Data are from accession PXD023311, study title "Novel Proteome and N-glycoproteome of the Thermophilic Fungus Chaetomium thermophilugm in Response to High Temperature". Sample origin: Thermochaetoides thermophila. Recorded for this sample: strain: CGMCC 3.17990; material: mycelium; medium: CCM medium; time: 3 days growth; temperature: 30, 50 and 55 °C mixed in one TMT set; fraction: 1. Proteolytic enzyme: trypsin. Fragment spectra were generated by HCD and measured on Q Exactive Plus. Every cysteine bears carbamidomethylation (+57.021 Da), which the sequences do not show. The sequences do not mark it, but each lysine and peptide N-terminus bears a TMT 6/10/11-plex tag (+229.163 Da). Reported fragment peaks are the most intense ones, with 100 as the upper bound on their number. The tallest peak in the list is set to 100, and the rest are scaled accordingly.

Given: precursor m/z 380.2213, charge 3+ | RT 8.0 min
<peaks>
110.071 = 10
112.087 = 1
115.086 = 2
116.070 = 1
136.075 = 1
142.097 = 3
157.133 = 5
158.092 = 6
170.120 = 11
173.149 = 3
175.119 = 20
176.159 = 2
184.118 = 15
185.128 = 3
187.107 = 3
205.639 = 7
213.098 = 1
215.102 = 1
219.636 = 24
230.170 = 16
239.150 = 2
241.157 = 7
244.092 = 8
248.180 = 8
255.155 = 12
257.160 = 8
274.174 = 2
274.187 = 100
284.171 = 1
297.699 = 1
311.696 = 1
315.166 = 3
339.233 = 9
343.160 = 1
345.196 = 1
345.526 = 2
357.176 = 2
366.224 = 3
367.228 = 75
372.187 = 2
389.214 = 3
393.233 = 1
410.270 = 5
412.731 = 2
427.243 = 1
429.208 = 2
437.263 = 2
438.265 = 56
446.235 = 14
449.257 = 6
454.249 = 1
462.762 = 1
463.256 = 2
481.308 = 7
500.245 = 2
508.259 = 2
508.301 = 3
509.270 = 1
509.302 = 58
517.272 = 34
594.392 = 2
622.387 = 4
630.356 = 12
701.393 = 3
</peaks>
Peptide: HAALAGDVR, 99%
Mods: only the fixed ones
Error: -3.2 ppm
Share of listed intensity explained: 86%
Protein match: L-type lectin-like domain-containing protein (CTHT_0024750, G0S5M0)
Position in protein: 405-413
Protein's organism: Chaetomium thermophilum
Fragment annotation:
274.187,y2
367.228,b1
509.302,b3
438.265,b2
517.272,y5
219.636,b2 2+
175.119,y1
230.170,cleaved tag
184.118,b1 2+
446.235,y4
630.356,y6
255.155,b3 2+
110.071,imm(H)
339.233,a1
257.160,y2-NH3
244.092,internal-AGD
481.308,a3
158.092,y1-NH3
410.270,a2
157.133,internal-AL-CO
622.387,b4
701.393,y7
187.107,internal-DV-CO
389.214,y3
185.128,internal-AL
429.208,y4-NH3
500.245,y5-NH3
594.392,a4
357.176,internal-LAGD
372.187,y3-NH3
343.160,internal-AGDV
112.087,imm(R-NH3)
311.696,b4 2+
215.102,internal-DV